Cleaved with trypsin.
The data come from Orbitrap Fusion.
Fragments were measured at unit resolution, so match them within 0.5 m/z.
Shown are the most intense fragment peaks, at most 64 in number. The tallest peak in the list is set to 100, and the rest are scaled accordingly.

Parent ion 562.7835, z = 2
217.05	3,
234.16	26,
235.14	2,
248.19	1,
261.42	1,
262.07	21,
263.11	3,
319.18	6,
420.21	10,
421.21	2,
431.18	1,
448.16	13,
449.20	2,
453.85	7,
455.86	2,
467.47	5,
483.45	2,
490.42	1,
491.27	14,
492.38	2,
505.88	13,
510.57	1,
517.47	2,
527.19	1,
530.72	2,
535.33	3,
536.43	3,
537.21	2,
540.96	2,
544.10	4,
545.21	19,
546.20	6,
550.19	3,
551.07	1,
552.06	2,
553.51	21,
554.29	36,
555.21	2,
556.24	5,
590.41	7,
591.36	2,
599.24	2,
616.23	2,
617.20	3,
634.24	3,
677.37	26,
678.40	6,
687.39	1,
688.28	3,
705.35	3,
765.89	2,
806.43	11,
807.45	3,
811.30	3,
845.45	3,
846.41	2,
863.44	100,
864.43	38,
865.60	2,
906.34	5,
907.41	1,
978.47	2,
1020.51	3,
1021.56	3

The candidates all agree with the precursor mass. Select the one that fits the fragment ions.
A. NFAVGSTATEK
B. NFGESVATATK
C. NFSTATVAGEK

(B)
Looking at matched b and y ions, we get 6 for A, 15 for B and 4 for C.

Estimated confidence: firm
Matched peaks: 248.19 y2, 420.21 y4, 491.27 y5, 590.41 y6, 677.37 y7, 806.43 y8, 863.44 y9, 505.88 y10++, 262.07 b2, 448.16 b4, 535.33 b5, 634.24 b6, 705.35 b7, 978.47 b10, 845.45 y9-H2O, 431.18 b4-NH3, 616.23 b6-H2O, 617.20 b6-NH3, 688.28 b7-NH3, 234.16 a2, 553.51 parent-H2O++, 421.21 y4 isotope, 449.20 b4 isotope, 492.38 y5 isotope, 591.36 y6 isotope, 678.40 y7 isotope, 807.45 y8 isotope, 864.43 y9 isotope